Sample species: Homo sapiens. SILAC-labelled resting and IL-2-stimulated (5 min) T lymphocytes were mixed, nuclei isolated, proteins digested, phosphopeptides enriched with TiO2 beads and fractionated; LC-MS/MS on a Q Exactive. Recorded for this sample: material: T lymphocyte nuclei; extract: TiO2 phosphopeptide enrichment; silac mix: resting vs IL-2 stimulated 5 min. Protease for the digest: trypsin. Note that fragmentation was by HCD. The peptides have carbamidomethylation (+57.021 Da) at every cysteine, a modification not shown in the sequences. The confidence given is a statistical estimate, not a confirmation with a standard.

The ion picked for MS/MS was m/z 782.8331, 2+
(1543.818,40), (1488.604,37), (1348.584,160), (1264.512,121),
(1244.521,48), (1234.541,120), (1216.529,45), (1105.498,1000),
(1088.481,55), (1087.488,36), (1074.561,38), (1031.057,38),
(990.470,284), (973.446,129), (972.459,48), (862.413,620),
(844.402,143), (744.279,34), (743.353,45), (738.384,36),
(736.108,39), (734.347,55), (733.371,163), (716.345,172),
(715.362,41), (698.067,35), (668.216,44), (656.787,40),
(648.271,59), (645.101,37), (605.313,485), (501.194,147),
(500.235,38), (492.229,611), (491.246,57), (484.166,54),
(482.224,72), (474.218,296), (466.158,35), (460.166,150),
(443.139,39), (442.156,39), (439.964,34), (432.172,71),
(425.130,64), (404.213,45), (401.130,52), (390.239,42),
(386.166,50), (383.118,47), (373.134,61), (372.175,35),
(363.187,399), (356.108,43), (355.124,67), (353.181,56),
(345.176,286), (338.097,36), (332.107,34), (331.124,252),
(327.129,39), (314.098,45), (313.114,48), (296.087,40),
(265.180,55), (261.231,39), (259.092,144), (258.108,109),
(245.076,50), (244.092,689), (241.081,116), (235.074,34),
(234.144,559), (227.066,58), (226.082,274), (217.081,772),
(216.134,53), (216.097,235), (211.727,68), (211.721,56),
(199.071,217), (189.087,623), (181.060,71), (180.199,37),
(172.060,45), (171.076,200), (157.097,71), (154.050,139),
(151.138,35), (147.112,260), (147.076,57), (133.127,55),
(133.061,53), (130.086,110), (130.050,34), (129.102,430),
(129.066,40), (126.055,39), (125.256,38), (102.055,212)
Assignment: SENEN[+0.9840]QEQIEESK, 0.99
Formula: C61H97N17O31 | Mass error: -1.3 ppm | Intensity explained: 81% | Observed mass: 1563.652 Da | Order not shown by the fragments: S1-E2
Peak assignments: 147.11 (y1), 234.14 (y2), 363.19 (y3), 492.23 (y4), 605.31 (y5), 733.37 (y6), 862.41 (y7), 990.47 (y8), 1105.50 (y9), 1234.54 (y10), 1348.58 (y11), 217.08 (b2), 331.12 (b3), 460.17 (b4), 129.10 (y1-H2O), 130.09 (y1-NH3), 216.13 (y2-H2O), 345.18 (y3-H2O), 474.22 (y4-H2O), 715.36 (y6-H2O), 716.35 (y6-NH3), 844.40 (y7-H2O), 972.46 (y8-H2O), 973.45 (y8-NH3), 1087.49 (y9-H2O), 1088.48 (y9-NH3), 1216.53 (y10-H2O), 199.07 (b2-H2O), 313.11 (b3-H2O), 314.10 (b3-NH3), 442.16 (b4-H2O), 443.14 (b4-NH3), 189.09 (a2), 432.17 (a4), 216.10 (int(EN-CO)), 226.08 (int(EN-H2O)), 227.07 (int(EN[+0.9840]-H2O)), 241.08 (int(EE-H2O)), 244.09 (int(EN)), 245.08 (int(EN[+0.9840])), 258.11 (int(QE)), 259.09 (int(EE)), 355.12 (int(ENE-H2O)), 372.18 (int(IEE)), 373.13 (int(ENE)), 386.17 (int(QEQ)), 500.24 (int(EQIE)), 501.19 (int(N[+0.9840]QEQ)), 102.06 (Imm-E)